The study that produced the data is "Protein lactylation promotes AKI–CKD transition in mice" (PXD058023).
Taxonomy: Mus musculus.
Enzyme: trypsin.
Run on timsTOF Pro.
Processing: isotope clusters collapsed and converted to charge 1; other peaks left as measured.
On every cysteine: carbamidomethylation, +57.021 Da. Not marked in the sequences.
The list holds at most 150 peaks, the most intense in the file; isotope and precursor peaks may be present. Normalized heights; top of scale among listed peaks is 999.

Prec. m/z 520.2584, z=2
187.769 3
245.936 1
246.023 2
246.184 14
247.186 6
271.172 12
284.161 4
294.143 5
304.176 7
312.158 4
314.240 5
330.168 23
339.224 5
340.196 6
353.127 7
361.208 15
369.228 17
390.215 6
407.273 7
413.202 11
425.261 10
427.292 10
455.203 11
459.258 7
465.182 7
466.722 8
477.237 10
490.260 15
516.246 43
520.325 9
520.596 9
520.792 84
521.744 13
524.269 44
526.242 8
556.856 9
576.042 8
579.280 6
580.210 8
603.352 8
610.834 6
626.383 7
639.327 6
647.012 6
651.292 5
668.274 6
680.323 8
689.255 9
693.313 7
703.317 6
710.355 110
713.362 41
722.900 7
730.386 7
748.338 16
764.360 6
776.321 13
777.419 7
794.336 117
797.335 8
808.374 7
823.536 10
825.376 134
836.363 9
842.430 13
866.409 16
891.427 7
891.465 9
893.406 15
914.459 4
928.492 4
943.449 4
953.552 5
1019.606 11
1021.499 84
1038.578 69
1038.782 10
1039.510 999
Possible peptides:
- K(+86.04)DWYDVK: 0.90
Modified residues: hydroxyisobutyrylation on K1 | Elemental formula: C49H70N10O15 | Monoisotopic mass: 1038.5022 Da | Matched intensity: 67% | Bond coverage: 6 of 6 | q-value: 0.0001 | Precursor neutral mass: 1038.502 Da
Fragment assignments: [(246.184, "y2"), (247.186, "y2 iso1"), (312.158, "b2-H2O"), (330.168, "b2"), (361.208, "y3"), (516.246, "b3"), (524.269, "y4"), (693.313, "y5-NH3"), (710.355, "y5"), (776.321, "b5-H2O"), (794.336, "b5"), (825.376, "y6"), (893.406, "b6"), (1039.510, "precursor")]